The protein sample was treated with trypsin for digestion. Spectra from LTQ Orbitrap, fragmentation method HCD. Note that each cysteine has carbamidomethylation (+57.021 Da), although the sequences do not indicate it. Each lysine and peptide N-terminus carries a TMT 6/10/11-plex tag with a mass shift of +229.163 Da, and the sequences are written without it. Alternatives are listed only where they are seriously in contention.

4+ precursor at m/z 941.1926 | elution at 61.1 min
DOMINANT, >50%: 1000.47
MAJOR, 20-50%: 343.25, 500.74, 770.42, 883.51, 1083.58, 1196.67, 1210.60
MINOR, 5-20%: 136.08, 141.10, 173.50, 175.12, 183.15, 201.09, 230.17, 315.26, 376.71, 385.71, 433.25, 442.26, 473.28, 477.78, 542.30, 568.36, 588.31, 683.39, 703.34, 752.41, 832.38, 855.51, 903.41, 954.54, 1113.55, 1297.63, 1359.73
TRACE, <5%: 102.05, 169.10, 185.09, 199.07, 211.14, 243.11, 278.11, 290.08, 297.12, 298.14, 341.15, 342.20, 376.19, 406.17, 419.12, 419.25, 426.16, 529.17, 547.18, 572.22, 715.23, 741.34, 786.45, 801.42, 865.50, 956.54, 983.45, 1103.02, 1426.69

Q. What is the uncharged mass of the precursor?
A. The value is 3760.741 Da, the product of (m/z − 1.00728) and 4.

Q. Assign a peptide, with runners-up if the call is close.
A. IPQDSIAEIYNQCEEQGMESPLPAEDDNAIR (99%)

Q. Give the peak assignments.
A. 175.12 is y1, 473.28 is y4, 588.31 is y5, 703.34 is y6, 832.38 is y7, 903.41 is y8, 1000.47 is y9, 500.74 is y9++, 1113.55 is y10, 1210.60 is y11, 1297.63 is y12, 1426.69 is y13, 343.25 is b1, 568.36 is b3, 683.39 is b4, 770.42 is b5, 883.51 is b6, 954.54 is b7, 1083.58 is b8, 1196.67 is b9, 1359.73 is b10, 983.45 is y9-NH3, 752.41 is b5-H2O, 865.50 is b6-H2O, 315.26 is a1, 855.51 is a6, 141.10 is int(PA-CO), 169.10 is int(PA), 183.15 is int(PL-CO), 185.09 is int(SP), 201.09 is int(AE), 211.14 is int(PL), 243.11 is int(NQ), 278.11 is int(YN), 290.08 is int(CE), 298.14 is int(PAE), 341.15 is int(PQD), 406.17 is int(YNQ), 419.12 is int(CEE), 547.18 is int(QCEE), 102.05 is E immonium, 136.08 is Y immonium, 230.17 is intact tag

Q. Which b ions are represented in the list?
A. b1, b3, b4, b5, b6, b7, b8, b9 and b10.

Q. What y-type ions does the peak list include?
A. y1, y4, y5, y6, y7, y8, y9, y10, y11, y12 and y13.

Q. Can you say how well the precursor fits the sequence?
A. The mass error is +0.4 ppm, as the calculated m/z is 941.1923.